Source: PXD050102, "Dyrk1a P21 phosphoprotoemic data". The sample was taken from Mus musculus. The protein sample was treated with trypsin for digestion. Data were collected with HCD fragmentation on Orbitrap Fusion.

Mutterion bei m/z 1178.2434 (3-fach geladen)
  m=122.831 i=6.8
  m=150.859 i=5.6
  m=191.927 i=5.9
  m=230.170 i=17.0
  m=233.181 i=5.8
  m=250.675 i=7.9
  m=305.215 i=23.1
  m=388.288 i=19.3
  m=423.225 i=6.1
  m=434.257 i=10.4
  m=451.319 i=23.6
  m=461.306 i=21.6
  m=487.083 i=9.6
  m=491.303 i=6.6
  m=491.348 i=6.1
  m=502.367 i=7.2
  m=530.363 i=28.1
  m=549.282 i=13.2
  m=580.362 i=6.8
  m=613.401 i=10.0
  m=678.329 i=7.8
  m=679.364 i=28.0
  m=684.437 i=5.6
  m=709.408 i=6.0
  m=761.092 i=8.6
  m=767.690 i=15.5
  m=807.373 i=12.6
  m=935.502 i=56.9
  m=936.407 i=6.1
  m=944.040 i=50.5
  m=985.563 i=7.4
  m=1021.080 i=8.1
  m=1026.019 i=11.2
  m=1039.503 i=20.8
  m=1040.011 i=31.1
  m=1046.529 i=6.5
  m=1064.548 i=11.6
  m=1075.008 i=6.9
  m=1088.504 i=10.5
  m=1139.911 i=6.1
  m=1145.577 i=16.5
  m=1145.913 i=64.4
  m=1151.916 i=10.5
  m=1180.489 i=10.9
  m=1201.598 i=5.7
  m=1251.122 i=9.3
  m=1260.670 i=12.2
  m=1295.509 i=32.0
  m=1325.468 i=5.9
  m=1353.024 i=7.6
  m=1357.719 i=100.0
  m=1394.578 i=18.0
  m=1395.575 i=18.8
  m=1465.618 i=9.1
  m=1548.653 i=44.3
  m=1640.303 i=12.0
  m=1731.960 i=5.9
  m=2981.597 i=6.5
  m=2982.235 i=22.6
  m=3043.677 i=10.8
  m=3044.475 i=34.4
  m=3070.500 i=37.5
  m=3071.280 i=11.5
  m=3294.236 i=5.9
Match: [+304.2071]-EDEEEEDDVAT[+79.9663]PK[+304.2071]PPVEPEEEK[+304.2071] [0.99]
Modifications: a TMTpro tag on the N-terminus, phosphorylation on T11, a TMTpro tag on K13 and a TMTpro tag on K22
Error: +6.6 ppm
From protein: Cytoplasmic dynein 1 intermediate chain 2 (Dync1i2, O88487)
Protein positions: 144-165
Neutral mass: 3531.708 Da
Marked peaks:
mz,ion
305.215,cleaved tag
423.225,internal-PPVE
434.257,b1
451.319,y1
502.367,internal-PK[+304.2071]-CO
530.363,internal-PK[+304.2071]
549.282,b2
580.362,y2
678.329,b3
679.364,y9²⁺
709.408,y3
807.373,b4
935.502,y5
936.407,b5
944.040,y11²⁺
985.563,y12-H3PO4²⁺
1021.080,y13-H3PO4²⁺
1039.503,b13-H3PO4²⁺
1040.011,b13-H3PO4²⁺ 13C
1046.529,y6-H2O
1064.548,y6
1088.504,b13²⁺
1145.577,precursor-H3PO4³⁺
1145.913,precursor-H3PO4³⁺ 13C
1180.489,b7
1260.670,y8
1295.509,b8
1357.719,y9
1394.578,b9
1395.575,b9 13C
1465.618,b10
1548.653,b11-H3PO4